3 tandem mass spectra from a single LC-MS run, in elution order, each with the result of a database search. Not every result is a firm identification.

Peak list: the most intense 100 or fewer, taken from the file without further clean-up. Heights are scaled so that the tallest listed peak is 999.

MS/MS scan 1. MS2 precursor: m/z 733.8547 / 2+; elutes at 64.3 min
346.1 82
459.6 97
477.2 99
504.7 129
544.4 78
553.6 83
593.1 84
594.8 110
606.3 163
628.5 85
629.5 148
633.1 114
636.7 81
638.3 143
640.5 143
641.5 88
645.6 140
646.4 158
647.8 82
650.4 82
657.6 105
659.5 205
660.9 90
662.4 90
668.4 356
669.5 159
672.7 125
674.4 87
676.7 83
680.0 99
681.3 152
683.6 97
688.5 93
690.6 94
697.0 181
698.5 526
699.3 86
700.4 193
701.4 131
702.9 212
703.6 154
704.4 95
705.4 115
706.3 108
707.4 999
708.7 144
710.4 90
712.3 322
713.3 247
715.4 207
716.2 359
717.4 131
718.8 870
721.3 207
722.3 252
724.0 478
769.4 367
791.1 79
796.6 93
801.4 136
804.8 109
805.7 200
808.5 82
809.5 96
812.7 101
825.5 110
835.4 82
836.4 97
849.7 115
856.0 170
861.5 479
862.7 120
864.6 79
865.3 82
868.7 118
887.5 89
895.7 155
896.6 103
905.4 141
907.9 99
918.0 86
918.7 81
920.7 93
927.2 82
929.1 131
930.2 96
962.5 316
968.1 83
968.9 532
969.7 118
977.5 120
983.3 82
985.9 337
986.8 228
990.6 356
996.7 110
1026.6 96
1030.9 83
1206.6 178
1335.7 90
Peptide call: (cam)-LAAQSGLYESEEL, probability 0.35; else other, probability 0.65
Annotated peaks: 477.2 is y4, 606.3 is y5, 769.4 is y6, 1026.6 is y9, 698.5 is b7, 861.5 is b8, 990.6 is b9, 1206.6 is b11, 1335.7 is b12, 864.6 is y7-H2O, 699.3 is b7 13C, 862.7 is b8 13C

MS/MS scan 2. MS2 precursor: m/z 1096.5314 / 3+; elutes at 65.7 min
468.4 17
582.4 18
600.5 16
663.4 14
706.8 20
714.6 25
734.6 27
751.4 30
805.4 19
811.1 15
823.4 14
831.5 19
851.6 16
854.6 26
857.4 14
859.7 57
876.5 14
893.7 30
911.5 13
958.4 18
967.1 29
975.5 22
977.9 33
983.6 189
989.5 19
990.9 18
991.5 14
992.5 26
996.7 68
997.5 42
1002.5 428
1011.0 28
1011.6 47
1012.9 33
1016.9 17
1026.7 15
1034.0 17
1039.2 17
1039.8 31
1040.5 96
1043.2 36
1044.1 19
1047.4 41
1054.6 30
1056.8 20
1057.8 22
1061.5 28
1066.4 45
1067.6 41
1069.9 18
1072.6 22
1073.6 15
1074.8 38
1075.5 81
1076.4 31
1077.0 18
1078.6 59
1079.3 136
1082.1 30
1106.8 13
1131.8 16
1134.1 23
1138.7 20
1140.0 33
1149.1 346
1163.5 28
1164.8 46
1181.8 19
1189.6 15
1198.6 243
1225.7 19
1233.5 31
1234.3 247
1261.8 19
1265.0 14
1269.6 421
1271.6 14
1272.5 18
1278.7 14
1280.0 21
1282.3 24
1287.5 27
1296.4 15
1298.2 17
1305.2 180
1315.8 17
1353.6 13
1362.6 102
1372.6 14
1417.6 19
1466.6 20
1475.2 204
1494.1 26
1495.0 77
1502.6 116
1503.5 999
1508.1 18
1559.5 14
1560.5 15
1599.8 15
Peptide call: (cam)-LLGPQNAAAVFQAQNSDVQDSPQHNPEQAR, probability 0.65; else other, probability 0.35
Annotated peaks: 1163.5 is y10, 854.6 is y15++, 1011.0 is y18++, 983.6 is y27+++, 1502.6 is y28++, 1002.5 is y28+++, 751.4 is b7, 992.5 is b10

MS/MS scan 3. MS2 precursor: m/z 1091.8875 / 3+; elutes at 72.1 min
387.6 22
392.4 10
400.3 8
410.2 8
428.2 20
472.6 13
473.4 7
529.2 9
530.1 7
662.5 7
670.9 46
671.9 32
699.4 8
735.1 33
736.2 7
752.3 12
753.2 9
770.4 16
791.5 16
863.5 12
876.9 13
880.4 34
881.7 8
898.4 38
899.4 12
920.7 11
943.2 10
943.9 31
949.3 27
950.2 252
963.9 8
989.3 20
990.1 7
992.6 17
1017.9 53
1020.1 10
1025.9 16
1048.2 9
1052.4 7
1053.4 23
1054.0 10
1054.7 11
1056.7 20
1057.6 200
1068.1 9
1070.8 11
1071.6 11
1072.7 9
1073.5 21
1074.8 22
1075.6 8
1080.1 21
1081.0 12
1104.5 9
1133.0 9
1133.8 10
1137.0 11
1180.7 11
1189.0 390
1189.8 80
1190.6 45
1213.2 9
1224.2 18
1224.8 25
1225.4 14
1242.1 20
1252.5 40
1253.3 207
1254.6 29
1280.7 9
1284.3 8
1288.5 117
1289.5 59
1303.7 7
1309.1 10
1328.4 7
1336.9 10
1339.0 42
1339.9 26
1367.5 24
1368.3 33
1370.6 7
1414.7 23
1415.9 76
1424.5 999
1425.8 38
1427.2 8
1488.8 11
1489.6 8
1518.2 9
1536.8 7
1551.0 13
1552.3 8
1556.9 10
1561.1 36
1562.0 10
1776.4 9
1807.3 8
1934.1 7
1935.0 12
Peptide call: GPSGEP(ox)GTAGAP(ox)GTAGPQGLLGAP(ox)GILGLP(ox)GSRGER, probability 0.35; else other, probability 0.65
Annotated peaks: 387.6 is y7++, 1057.6 is y10, 670.9 is y13++, 735.1 is y15++, 1017.9 is y21++, 1053.4 is y22++, 1189.0 is y25++, 1252.5 is y27++, 1288.5 is y28++, 1339.0 is y29++, 1367.5 is y30++, 898.4 is b11, 1414.7 is y31-H2O++, 880.4 is b11-H2O, 899.4 is b11 13C

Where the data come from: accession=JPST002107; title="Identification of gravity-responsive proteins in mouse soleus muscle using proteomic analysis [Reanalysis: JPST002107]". The sample material stems from Mus musculus. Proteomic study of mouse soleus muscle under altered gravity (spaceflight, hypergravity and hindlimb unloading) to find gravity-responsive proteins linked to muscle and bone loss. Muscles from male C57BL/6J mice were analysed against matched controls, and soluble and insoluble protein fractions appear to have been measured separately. Sample conditions: strain: C57BL/6J; material: soleus muscle; treatment: hypergravity. Proteolytic enzyme: trypsin. For these measurements the instrument was LTQ Orbitrap Elite. MS2 resolution: low (0.5 m/z tolerance).